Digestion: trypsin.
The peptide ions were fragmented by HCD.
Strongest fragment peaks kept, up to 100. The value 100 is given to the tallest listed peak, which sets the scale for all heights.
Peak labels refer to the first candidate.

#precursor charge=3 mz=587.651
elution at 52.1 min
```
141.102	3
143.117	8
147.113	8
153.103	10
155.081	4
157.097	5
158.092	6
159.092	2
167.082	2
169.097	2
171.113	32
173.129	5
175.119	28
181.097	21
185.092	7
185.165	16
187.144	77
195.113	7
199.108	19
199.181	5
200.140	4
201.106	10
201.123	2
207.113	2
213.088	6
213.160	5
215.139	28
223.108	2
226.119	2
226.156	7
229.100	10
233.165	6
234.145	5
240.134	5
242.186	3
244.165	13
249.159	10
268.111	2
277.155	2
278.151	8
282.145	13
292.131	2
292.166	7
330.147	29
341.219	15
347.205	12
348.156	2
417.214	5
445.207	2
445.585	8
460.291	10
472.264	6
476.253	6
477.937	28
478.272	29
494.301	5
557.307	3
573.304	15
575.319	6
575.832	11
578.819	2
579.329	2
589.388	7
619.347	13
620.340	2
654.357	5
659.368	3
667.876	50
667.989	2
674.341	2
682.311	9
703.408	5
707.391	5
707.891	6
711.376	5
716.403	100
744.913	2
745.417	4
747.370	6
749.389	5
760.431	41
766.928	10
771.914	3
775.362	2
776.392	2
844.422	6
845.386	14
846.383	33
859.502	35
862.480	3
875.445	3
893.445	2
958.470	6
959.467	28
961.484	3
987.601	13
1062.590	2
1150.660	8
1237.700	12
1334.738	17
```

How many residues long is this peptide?
Peptide length = 16 residues.

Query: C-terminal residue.
Arginine [R].

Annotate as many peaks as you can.
175.119 -> y1, 347.205 -> y3, 460.291 -> y4, 703.408 -> y6, 760.431 -> y7, 859.502 -> y8, 987.601 -> y9, 494.301 -> y9(2+), 1150.660 -> y10, 575.832 -> y10(2+), 1237.700 -> y11, 619.347 -> y11(2+), 1334.738 -> y12, 667.876 -> y12(2+), 716.403 -> y13(2+), 477.937 -> y13(3+), 766.928 -> y14(2+), 229.100 -> b2, 330.147 -> b3, 158.092 -> y1-NH3, 659.368 -> y12-NH3(2+), 707.391 -> y13-H2O(2+), 707.891 -> y13-NH3(2+), 201.106 -> a2, 157.097 -> internal-VG, 167.082 -> internal-PS-H2O, 171.113 -> internal-PT-CO, 181.097 -> internal-PT-H2O, 185.092 -> internal-PS, 195.113 -> internal-PP, 199.108 -> internal-PT, 242.186 -> internal-KI, 282.145 -> internal-PPS, 292.166 -> internal-YK, 348.156 -> internal-PSY, 445.207 -> internal-PPSY, 476.253 -> internal-PSYK, 573.304 -> internal-PPSYK, 575.319 -> internal-PSYKV, 478.272 -> y13(3+)+i

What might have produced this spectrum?
MPTPPSYKVGDKIATR
Chance of being right: 98%